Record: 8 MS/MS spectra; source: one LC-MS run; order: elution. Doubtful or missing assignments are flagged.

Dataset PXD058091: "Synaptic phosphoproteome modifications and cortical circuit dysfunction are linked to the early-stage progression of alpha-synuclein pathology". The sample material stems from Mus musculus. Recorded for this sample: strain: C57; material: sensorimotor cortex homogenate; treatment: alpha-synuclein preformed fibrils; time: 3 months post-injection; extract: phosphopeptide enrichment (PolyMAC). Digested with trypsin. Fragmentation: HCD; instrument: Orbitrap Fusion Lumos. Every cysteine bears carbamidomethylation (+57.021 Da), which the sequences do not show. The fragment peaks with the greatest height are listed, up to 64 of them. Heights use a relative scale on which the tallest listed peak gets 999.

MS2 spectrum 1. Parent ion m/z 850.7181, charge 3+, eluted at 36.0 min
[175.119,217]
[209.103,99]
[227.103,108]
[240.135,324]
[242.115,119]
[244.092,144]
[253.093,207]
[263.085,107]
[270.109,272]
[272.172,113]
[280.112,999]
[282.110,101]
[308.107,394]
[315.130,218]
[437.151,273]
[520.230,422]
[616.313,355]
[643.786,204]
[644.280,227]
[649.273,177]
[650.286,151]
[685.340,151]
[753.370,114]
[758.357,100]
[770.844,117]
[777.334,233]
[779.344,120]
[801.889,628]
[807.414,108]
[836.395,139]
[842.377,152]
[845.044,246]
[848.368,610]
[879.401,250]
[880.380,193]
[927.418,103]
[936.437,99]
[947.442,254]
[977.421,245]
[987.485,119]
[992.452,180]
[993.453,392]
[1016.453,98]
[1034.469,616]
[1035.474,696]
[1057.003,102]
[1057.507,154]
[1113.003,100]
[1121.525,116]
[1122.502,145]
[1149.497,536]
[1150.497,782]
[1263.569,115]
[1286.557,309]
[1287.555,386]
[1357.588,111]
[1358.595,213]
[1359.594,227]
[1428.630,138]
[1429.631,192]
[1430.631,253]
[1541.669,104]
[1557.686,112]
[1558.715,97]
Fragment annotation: 175.119 y1 +R, 1287.555 y11, 644.280 y11 2+, 1557.686 y14 +GRG, 779.344 y14 2+, 880.380 b10, 993.453 b11 +L, 992.452 b20 2+, 770.844 y14-NH3 2+, 845.044 parent-NH3 3+
Interpretation: (pyro)-QNGGAVSEPGLGRGSGS(ph)RPRPAGS(ph)R
Assignment confidence: 0.25
Competing matches: (pyro)-QNGGAVSEPGLGRGS(ph)GSRPRPAGS(ph)R, 0.25; (pyro)-QNGGAVSEPGLGRGS(ph)GS(ph)RPRPAGSR, 0.05; none of these, 0.45

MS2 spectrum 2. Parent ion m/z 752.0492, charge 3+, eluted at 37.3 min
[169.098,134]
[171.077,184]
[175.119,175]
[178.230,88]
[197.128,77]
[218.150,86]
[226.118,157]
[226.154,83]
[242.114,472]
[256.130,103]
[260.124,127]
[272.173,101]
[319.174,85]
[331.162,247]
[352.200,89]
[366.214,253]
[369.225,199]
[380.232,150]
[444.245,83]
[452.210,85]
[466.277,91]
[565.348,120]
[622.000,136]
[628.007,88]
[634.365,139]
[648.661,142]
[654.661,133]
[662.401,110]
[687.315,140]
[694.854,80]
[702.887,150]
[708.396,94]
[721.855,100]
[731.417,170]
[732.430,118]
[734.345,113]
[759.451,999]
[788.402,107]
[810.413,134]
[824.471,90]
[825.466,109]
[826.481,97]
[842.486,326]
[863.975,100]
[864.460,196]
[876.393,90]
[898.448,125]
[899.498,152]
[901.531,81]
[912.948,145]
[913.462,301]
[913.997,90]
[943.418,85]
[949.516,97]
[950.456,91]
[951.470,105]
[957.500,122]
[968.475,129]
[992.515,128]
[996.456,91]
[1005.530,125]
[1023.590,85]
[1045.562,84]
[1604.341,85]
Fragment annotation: 175.119 y1 +R, 272.173 y2 +P, 369.225 y3 +P, 565.348 y5 +PV, 662.401 y6 +P, 759.451 y7 +P, 380.232 y7 2+, 912.948 y15 2+, 260.124 b3 +STA, 331.162 b4 +A, 352.200 y3-NH3, 842.486 y8-H3PO4, 863.975 y15-H3PO4 2+, 171.077 b2-H2O, 242.114 b3-H2O
Interpretation: STAAVSYTNYKKT(ph)PPPVPPR
Assignment confidence: 0.90
Protein: Disks large-associated protein 2 (Dlgap2, Q8BJ42)

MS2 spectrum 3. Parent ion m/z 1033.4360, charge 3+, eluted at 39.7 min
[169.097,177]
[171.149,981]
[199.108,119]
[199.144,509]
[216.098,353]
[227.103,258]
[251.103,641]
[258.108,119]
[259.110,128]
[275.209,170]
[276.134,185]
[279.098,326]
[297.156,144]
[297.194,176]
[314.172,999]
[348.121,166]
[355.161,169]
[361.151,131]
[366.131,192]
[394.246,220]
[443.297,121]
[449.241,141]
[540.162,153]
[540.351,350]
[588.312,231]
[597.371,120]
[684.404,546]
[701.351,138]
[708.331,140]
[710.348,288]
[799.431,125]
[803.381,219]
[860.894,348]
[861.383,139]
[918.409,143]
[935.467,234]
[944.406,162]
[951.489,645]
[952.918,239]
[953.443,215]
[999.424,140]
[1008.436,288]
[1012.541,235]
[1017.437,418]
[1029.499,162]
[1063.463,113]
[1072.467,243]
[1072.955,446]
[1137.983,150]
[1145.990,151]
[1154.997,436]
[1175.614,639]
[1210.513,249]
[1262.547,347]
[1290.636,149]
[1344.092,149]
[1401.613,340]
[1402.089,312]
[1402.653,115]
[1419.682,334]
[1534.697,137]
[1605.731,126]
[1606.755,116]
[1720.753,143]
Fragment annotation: 275.209 y2 +KK, 443.297 y4 +PA, 540.351 y5 +P, 597.371 y6 +G, 684.404 y7 +S, 799.431 y8 +D, 1012.541 y10 +GR, 1175.614 y11 +Y, 588.312 y11 2+, 1290.636 y12 +D, 1419.682 y13 +E, 710.348 y13 2+, 1534.697 y14 +D, 1605.731 y15 +A, 803.381 y15 2+, 1720.753 y16 +D, 860.894 y16 2+, 918.409 y17 2+ +D, 199.144 b2 +VV, 314.172 b3 +D, 1402.653 y13-NH3, 701.351 y13-H2O 2+, 952.918 y18-H3PO4 2+, 1017.437 y19-H3PO4 2+, 1154.997 y21-H3PO4 2+, 1262.547 y23-H3PO4 2+, 1344.092 y24-H3PO4 2+, 1401.613 y25-H3PO4 2+, 171.149 a2, 169.097 internal PA, 216.098 internal SQ, 251.103 internal YS, 258.108 internal QE, 276.134 internal QF, 279.098 internal DY, 297.194 internal PAK, 348.121 internal DYS-H2O, 366.131 internal DYS, 394.246 internal PPAK
Interpretation: VVDYSQFQES(ph)DDADEDYGRDSGPPAKK
Assignment confidence: 0.99
Protein: Nuclear ubiquitous casein and cyclin-dependent kinase substrate 1 (Nucks1, Q80XU3)

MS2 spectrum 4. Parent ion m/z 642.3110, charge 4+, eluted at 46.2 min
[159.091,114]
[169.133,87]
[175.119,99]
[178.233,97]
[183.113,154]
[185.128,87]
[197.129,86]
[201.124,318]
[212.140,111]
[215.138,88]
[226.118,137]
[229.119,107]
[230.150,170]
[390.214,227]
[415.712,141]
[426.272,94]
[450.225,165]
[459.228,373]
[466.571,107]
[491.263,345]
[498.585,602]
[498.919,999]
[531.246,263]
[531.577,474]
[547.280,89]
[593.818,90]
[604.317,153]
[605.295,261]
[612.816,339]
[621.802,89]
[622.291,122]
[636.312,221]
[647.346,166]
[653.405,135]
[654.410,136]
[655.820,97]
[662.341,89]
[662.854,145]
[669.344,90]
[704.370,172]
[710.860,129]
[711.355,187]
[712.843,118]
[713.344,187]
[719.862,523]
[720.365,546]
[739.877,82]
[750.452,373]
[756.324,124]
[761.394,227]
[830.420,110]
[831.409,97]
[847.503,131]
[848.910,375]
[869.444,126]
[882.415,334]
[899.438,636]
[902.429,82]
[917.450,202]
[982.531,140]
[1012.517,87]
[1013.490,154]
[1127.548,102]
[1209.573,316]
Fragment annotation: 390.214 y3 +GWK, 491.263 y4 +T, 647.346 y6 +GV, 704.370 y7 +G, 761.394 y8 +G, 230.150 b2 +KT, 426.272 b4 +PV, 612.816 b11 2+, 719.862 b13 2+ +VD, 830.420 y9-H3PO4, 415.712 y9-H3PO4 2+, 917.450 y10-H3PO4, 459.228 y10-H3PO4 2+, 212.140 b2-H2O, 547.280 b10-NH3 2+, 710.860 b13-H2O 2+, 711.355 b13-NH3 2+, 159.091 immonium W, 720.365 b13 2+ isotope
Interpretation: KTPVKEPNSENVDISS(ph)GGGVTGWK
Assignment confidence: 0.95
Protein: Ras-related protein Rab-10 (Rab10, P61027)

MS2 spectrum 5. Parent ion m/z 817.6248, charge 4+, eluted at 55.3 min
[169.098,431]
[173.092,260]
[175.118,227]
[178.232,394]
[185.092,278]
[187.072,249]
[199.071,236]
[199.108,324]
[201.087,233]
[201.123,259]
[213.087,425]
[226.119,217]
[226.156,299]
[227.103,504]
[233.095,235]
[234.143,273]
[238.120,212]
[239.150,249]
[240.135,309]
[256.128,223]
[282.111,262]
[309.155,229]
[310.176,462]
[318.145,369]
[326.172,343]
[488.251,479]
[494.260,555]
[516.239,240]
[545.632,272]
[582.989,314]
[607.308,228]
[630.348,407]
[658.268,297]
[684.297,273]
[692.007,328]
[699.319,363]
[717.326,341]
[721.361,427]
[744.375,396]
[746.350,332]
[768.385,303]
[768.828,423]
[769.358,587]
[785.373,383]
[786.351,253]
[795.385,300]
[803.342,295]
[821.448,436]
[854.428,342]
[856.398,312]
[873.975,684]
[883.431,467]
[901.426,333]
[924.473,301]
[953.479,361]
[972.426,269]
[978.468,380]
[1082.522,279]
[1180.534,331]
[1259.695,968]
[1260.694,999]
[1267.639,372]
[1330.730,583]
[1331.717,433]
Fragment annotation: 234.143 y2 +SK, 199.108 y3 2+ +Y, 494.260 y4 +P, 821.448 y7 +AQK, 1259.695 y11, 630.348 y11 2+, 1330.730 y12 +A, 873.975 y16 2+, 582.989 y16 3+, 717.326 b7, 699.319 b7-H2O, 233.095 a2, 318.145 internal PGY, 326.172 internal PEV, 488.251 internal PGYVA, 1260.694 y11 isotope
Interpretation: MEGKGDVM(ox)STACGT(ph)PGYVAPEVLAQKPYSK
Assignment confidence: 0.35
Competing matches: MEGKGDVM(ox)S(ph)TACGTPGYVAPEVLAQKPYSK, 0.35; MEGKGDVM(ox)ST(ph)ACGTPGYVAPEVLAQKPYSK, 0.20
Protein: Calcium/calmodulin-dependent protein kinase type 1D (Camk1d, Q8BW96)

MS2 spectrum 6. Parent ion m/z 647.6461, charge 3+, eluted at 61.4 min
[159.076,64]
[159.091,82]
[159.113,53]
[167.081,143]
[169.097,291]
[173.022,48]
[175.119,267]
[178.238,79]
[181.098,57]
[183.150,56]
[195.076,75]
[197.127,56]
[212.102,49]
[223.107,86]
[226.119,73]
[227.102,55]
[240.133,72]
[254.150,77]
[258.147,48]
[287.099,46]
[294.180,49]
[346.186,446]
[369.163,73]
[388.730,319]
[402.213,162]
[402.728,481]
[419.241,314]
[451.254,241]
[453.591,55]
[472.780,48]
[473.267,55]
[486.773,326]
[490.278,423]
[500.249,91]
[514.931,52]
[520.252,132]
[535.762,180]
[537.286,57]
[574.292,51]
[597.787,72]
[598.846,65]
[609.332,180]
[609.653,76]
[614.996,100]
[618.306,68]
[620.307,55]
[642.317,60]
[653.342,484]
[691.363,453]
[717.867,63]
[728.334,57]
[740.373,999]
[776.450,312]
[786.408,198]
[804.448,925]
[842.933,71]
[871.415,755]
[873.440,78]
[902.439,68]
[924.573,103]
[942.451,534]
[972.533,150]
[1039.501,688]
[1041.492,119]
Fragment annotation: 175.119 y1 +R, 419.241 y3 +PF, 490.278 y4 +A, 653.342 y5 +Y, 740.373 y6 +S, 871.415 y7 +M, 942.451 y8 +A, 1039.501 y9 +P, 520.252 y9 2+, 159.076 b2 +AS, 535.762 b10 2+, 402.213 y3-NH3, 717.867 y13-H3PO4 2+, 254.150 b3-H2O, 691.363 b7-H3PO4, 346.186 b7-H3PO4 2+, 804.448 b8-H3PO4, 402.728 b8-H3PO4 2+, 451.254 b9-H3PO4 2+, 972.533 b10-H3PO4, 486.773 b10-H3PO4 2+, 169.097 internal PA
Interpretation: ASIHRGS(ph)IPAMSYAPFR
Assignment confidence: 0.98
Protein: Ras/Rap GTPase-activating protein SynGAP (Syngap1, F6SEU4)

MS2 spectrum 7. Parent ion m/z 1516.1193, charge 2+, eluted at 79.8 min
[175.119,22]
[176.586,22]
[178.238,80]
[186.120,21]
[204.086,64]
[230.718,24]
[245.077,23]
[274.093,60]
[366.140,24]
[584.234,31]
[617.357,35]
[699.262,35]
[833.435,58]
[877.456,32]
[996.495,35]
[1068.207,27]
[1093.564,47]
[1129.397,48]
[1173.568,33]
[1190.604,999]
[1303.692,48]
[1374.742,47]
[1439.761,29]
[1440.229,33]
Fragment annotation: 175.119 y1 +R, 617.357 y5, 833.435 y7 +SE, 996.495 y8 +Y, 1093.564 y9 +P, 1190.604 y10 +P, 1303.692 y11 +L, 1374.742 y12 +A, 1173.568 y10-NH3, 584.234 b7-H3PO4, 699.262 b8-H3PO4, 1129.397 b12-H3PO4, 245.077 internal ED
Interpretation: AGAS(ph)EGEDEDDAADEDALPPYSELELSR
Assignment confidence: 0.90
Protein: Immunoglobulin-like domain-containing receptor 2 (Ildr2, B5TVM2)

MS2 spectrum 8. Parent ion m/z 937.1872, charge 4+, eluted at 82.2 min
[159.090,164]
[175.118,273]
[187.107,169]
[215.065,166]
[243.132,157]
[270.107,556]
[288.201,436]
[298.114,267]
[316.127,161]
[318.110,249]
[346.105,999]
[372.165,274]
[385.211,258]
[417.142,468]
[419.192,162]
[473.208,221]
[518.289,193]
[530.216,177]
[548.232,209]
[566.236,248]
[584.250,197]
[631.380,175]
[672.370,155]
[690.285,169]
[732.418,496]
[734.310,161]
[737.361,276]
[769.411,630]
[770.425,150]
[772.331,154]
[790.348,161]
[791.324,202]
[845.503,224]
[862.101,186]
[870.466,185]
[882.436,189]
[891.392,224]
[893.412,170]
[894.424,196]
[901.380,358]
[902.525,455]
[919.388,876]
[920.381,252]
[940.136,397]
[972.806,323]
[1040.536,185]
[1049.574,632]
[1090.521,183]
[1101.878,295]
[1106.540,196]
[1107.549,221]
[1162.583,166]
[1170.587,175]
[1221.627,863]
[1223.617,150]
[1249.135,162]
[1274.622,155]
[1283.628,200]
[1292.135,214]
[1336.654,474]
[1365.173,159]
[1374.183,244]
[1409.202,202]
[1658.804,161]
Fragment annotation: 175.118 y1 +R, 288.201 y2 +L, 518.289 y4 +TE, 631.380 y5 +L, 732.418 y6 +T, 845.503 y7 +I, 902.525 y8 +G, 1221.627 y11 +GDF, 1336.654 y12 +D, 737.361 y13 2+ +H, 1658.804 y15 +AN, 894.424 y16 2+ +E, 215.065 b2 +(ac)-GD, 346.105 b3 +M, 417.142 b4 +A, 1106.540 y20-H3PO4 2+, 1170.587 y21-H3PO4 2+, 1292.135 y24-H3PO4 2+, 1409.202 y26-H3PO4 2+, 318.110 a3
Interpretation: (ac)-GDMANNSVAYSGVKNS(ph)LKEANHDGDFGITLTELR
Assignment confidence: 0.90
Protein: Plasma membrane calcium-transporting ATPase 1 (Atp2b1, G5E829)